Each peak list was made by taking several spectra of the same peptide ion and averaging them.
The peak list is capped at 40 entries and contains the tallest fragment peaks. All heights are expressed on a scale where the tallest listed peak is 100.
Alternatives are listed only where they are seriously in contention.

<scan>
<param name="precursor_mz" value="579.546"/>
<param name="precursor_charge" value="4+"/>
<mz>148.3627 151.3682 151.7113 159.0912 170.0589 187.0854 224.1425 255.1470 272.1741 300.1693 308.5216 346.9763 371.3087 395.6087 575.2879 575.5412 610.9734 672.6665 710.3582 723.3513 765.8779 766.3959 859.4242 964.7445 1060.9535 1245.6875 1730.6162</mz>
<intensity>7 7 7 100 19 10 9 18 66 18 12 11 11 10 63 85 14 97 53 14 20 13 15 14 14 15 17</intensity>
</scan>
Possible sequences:
1) WLADIWWDDKKHYNPSLK, probability 60%
Ion assignments:
159.09	Imm-W
272.17	a2
300.17	b2
575.29	prec-NH3++++
575.54	prec-NH3++++ 13C
672.67	y16+++
710.36	y17+++
765.88	y12++

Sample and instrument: Fragmentation method: HCD.